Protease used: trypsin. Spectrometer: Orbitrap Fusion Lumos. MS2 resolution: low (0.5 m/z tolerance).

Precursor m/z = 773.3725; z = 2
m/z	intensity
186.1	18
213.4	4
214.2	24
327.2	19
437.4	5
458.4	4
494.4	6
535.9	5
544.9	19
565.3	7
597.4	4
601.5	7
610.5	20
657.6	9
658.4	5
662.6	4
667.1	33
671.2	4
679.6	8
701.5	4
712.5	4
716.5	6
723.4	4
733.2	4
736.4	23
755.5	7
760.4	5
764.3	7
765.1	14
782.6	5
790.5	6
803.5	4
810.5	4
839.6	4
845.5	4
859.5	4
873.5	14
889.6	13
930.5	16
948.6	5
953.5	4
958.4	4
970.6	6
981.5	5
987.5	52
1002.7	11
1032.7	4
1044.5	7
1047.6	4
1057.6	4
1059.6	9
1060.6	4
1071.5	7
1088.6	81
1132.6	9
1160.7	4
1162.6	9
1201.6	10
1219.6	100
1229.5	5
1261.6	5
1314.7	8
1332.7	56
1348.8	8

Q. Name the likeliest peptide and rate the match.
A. NVIMTGGHGNWFGR
P(correct): 99%
Not ruled out: n/a

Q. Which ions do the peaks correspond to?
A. 565.3 [y4], 736.4 [y6], 873.5 [y7], 437.4 [y7++], 930.5 [y8], 987.5 [y9], 494.4 [y9++], 1088.6 [y10], 544.9 [y10++], 1219.6 [y11], 610.5 [y11++], 1332.7 [y12], 667.1 [y12++], 716.5 [y13++], 214.2 [b2], 327.2 [b3], 458.4 [b4], 810.5 [b8], 981.5 [b10], 1314.7 [b12], 1071.5 [y10-NH3], 1201.6 [y11-H2O], 186.1 [a2], 839.6 [a9]

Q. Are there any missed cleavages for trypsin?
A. It has none.

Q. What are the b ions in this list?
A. b2, b3, b4, b8, b10 and b12.

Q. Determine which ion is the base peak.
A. m/z 1219.6, ion y11, the last 11 residues (MTGGHGNWFGR), charge 1+.

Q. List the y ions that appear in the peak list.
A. y4, y6, y7, y8, y9, y10, y11, y12 and y13.